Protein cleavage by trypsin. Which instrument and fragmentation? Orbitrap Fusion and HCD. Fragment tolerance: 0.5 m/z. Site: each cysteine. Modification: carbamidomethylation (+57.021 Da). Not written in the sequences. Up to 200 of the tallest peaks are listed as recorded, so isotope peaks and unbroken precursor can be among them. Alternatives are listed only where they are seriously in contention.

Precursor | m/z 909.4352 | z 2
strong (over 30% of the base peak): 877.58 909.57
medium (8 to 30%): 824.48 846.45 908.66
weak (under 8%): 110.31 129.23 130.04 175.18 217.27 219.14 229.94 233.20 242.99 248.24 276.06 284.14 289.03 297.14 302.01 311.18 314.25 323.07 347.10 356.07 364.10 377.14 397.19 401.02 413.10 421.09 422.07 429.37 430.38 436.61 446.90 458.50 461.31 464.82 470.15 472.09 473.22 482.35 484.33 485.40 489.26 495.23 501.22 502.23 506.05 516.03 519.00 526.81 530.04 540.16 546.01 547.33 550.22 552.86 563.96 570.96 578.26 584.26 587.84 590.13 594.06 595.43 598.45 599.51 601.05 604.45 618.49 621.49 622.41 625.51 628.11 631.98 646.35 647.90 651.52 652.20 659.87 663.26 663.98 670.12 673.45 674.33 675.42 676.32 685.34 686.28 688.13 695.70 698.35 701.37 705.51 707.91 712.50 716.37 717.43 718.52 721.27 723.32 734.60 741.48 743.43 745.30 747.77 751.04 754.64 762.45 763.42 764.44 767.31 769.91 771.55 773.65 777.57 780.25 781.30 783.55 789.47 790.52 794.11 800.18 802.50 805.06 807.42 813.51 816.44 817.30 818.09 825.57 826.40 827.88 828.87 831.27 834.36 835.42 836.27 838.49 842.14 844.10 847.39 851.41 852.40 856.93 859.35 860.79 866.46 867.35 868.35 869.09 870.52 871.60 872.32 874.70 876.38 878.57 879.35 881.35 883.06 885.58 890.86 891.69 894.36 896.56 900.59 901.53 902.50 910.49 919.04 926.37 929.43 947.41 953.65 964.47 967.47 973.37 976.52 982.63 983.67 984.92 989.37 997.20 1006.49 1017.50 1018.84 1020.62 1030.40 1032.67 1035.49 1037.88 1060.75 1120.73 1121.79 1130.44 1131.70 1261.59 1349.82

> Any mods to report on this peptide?
Yes, report oxidation on M2.

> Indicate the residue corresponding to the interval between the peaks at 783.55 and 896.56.
Taking the difference yields 113.01, in agreement with leucine or isoleucine (L/I), residue mass 113.08.

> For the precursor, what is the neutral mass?
1816.856 Da, where the mass equals 2 times (m/z − 1.00728).

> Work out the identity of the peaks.
y1 175.18; y5 625.51; y6 712.50; y7 783.55; y8 896.56; y12(2+) 675.42; y14(2+) 754.64; y15(2+) 827.88; b2 311.18; b9 1035.49; b7-H2O 817.30; p-H2O(2+) 900.59

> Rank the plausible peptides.
YM(+15.99)GTNDHSIASHLVTR
How sure: 99%
Close rivals: none in contention